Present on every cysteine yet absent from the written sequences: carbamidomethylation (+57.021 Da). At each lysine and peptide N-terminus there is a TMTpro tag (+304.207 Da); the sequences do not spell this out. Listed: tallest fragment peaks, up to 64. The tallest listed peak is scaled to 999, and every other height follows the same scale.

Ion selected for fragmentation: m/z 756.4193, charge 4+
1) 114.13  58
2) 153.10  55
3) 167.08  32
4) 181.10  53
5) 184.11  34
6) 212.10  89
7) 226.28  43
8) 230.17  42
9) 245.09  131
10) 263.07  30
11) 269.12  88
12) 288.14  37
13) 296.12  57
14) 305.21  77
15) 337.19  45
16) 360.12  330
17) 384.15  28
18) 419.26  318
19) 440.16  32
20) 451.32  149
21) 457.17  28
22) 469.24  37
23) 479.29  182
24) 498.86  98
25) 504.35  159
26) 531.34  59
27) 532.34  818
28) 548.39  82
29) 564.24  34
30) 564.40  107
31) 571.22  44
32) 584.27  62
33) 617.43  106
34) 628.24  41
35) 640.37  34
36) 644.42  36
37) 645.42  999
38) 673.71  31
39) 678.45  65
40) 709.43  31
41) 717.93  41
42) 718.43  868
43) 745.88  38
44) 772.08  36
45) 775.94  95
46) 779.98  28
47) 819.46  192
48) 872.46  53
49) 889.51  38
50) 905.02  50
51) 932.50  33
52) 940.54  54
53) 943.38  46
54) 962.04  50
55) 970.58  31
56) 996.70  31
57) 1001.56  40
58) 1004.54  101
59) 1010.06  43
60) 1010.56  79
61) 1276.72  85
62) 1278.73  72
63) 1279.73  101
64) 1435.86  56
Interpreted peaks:
* 645.42 = b3
* 718.43 = y6²⁺
* 532.34 = b2
* 360.12 = internal PM(+15.99)D
* 419.26 = b1
* 819.46 = y8²⁺
* 479.29 = y6³⁺
* 504.35 = a2
* 451.32 = y1
* 245.09 = internal PM(+15.99)
* 564.40 = y2
* 617.43 = a3
* 1004.54 = b6
* 498.86 = y3²⁺
* 775.94 = y7²⁺
* 212.10 = internal PN
* 269.12 = internal PNG
* 548.39 = y4²⁺
* 1010.56 = y12²⁺+i
* 305.21 = intact tag
* 584.27 = internal PNGLSD
* 1435.86 = y6
* 940.54 = b6-CH4SO
* 872.46 = internal PY(+79.97)VK
* 571.22 = internal PM(+15.99)DPN
* 1010.06 = y12²⁺
* 628.24 = internal PM(+15.99)DPNG
* 889.51 = b5
* 469.24 = internal PNGLS
* 184.11 = internal PN-CO
* 440.16 = internal PY(+79.97)V
* 673.71 = y12³⁺
* 996.70 = y3
* 263.07 = internal M(+15.99)D
* 457.17 = internal PM(+15.99)DP
* 384.15 = internal DPNG
Plausible peptides:
1) NLIPM(+15.99)DPNGLSDPY(+79.97)VKLK, very strong, 99%
Formula: C115[13C]21H224N25[15N]6O40PS | Theoretical neutral mass: 3021.6432 Da | Bonds covered: 12 of 17 | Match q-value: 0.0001 | Observed mass: 3021.648 Da

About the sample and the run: The sample was taken from Homo sapiens. Urea lysis, reduction/alkylation, trypsin digestion, C18 desalting, TMTpro labelling and pooling, anti-phosphotyrosine (4G10, PT-66) immunoprecipitation plus Fe-NTA enrichment; 140-min C18 nanoLC gradient, DDA on Orbitrap Exploris 480. Digestion of the proteins employed trypsin. Fragmentation by HCD; spectra measured on Orbitrap Exploris 480.